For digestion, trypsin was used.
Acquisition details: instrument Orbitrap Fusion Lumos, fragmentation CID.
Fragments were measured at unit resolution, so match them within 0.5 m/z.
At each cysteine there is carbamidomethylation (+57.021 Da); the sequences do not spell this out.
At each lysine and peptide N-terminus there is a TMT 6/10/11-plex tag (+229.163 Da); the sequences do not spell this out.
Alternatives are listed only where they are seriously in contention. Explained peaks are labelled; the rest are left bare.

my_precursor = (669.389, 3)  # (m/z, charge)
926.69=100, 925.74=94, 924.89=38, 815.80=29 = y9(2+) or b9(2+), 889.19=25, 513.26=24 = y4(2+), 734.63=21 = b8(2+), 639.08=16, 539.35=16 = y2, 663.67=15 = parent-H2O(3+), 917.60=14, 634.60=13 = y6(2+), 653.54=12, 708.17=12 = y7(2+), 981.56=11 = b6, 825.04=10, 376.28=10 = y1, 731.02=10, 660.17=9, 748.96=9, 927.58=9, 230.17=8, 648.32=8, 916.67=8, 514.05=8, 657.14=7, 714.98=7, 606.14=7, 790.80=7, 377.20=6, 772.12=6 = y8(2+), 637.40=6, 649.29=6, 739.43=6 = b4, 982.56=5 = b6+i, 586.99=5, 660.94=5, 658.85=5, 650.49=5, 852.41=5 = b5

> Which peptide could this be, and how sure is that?
1. FSQFLEKEYK (0.99)

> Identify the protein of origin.
Glycogen phosphorylase, liver form (Pygl, P09811), residues 546 to 555.

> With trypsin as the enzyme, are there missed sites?
No cut occurred after K7, so the count is 1.